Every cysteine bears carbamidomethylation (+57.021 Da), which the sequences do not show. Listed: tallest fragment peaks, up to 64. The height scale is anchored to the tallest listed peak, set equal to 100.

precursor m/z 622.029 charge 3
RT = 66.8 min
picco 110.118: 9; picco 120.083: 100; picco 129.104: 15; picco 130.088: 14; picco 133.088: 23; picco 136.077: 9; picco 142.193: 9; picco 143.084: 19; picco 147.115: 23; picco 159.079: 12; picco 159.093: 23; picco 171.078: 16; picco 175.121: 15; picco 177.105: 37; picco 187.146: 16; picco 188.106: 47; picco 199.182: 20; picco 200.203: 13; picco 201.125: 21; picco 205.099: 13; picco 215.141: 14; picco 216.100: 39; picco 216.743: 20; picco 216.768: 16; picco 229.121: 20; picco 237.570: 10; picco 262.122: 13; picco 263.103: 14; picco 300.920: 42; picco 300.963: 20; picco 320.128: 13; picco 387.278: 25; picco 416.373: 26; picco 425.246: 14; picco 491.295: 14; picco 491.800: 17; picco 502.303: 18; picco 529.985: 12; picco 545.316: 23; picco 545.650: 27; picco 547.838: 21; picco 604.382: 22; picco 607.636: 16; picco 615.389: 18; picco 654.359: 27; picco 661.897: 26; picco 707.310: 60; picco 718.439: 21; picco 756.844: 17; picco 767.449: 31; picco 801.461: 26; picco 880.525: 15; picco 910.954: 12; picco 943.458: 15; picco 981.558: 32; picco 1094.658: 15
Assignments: 129.104 y1-H2O, 130.088 y1-NH3, 147.115 y1, 491.295 y8++, 547.838 y9++, 604.382 y10++, 654.359 y5, 661.897 y11++, 718.439 y12++, 767.449 y6, 880.525 y7, 981.558 y8, 1094.658 y9
Rank 1: GRNTLDILTLLQHLEK
How sure: strong
Mods: none
Calculated mass: 1863.0578 Da
Share of listed intensity explained: 23%
Bond coverage: 9 of 15
Measured neutral mass: 1863.065 Da
Cleavage: one end was not made by the enzyme

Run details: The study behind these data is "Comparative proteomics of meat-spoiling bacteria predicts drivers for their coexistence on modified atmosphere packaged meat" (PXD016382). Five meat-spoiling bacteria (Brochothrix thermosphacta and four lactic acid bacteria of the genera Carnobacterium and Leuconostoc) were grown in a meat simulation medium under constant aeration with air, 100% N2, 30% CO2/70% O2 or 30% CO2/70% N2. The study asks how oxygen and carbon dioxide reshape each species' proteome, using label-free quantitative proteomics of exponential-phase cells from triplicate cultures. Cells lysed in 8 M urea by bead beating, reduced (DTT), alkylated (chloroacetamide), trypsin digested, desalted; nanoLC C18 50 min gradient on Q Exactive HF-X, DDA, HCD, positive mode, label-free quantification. Experimental condition: material: bacterial cells; medium: meat simulation medium; time: exponential growth phase. Digested with trypsin. Fragmentation was carried out by HCD, with Q Exactive HF-X as the instrument.